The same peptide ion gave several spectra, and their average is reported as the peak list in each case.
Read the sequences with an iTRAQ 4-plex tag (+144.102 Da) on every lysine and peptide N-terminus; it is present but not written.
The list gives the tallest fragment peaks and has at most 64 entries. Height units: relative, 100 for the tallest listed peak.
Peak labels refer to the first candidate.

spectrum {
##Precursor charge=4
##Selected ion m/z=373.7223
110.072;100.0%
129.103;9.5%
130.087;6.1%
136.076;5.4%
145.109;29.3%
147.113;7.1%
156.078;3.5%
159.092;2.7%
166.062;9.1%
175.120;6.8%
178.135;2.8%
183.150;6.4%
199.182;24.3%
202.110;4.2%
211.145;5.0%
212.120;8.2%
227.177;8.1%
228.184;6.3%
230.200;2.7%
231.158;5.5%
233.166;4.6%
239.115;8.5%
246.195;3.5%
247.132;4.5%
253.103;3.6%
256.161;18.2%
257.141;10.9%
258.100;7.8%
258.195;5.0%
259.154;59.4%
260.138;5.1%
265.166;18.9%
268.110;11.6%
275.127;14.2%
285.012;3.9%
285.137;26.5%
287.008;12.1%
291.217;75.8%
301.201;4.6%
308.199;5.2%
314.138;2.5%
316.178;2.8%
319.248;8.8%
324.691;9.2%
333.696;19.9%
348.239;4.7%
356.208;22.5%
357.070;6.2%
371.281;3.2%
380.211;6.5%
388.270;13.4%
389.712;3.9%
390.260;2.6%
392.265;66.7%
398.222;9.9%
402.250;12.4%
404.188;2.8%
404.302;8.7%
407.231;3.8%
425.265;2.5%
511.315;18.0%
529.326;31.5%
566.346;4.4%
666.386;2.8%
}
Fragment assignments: y1 +K = 291.217; y2 +T = 392.265; y3 +H = 529.326; y3^2+ = 265.166; y4 +H = 666.386; y4^2+ = 333.696; y5^2+ +F = 407.231; b1 +N = 259.154; b2 +P = 356.208; b4 +PL = 566.346; y3-18 = 511.315; y3-18^2+ = 256.161; y4-18^2+ = 324.691; y5-18^2+ = 398.222; a1 = 231.158; a3 = 425.265; internal-PL-28 = 183.150; internal-LL-28 = 199.182; internal-PL = 211.145; internal-LL = 227.177; internal-HT = 239.115; internal-HH-28 = 247.132; internal-FH-28 = 257.141; internal-HH = 275.127; internal-FH = 285.137; internal-PPL = 308.199; imm H = 110.072; whole tag = 145.109
Assignment: NPPLLFHHTK
Confidence: 99%
Competing matches: none
Modifications: only the fixed ones | Intensity explained: 74% | Stretches of unproven order: P3-L4

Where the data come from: Organism(s): Plasmodium falciparum. Fragmentation used: HCD.